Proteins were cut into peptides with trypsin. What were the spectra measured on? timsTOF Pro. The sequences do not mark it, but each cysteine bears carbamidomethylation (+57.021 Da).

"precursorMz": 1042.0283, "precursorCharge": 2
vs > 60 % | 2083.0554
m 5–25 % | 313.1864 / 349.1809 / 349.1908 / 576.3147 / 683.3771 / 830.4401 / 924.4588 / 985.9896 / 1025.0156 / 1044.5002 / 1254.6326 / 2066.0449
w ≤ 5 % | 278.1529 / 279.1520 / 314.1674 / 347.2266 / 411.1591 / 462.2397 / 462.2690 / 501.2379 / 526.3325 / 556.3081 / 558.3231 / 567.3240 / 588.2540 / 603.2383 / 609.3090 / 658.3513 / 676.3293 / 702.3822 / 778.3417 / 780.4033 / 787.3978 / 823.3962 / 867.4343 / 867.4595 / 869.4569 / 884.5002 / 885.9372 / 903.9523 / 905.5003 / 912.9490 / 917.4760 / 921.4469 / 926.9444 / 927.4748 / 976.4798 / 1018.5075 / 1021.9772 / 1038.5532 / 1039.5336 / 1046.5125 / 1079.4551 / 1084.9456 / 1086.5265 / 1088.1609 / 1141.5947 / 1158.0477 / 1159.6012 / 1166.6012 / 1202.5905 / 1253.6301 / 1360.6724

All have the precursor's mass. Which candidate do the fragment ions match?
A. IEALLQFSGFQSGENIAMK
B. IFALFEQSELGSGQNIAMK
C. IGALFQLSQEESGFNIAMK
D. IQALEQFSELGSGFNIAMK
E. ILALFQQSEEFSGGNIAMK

It is D, IQALEQFSELGSGFNIAMK.

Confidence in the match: almost certain
Interpreted peaks: 278.1529 = y2, 349.1908 = y3, 462.2690 = y4, 576.3147 = y5, 780.4033 = y7, 867.4343 = y8, 924.4588 = y9, 1166.6012 = y11, 1253.6301 = y12, 885.9372 = y16^2, 921.4469 = y17^2, 313.1864 = b3, 683.3771 = b6, 830.4401 = b7, 917.4760 = b8, 1046.5125 = b9, 1159.6012 = b10, 1360.6724 = b13, 912.9490 = y17-17^2, 976.4798 = y18-18^2, 1141.5947 = b10-18, 2083.0554 = precursor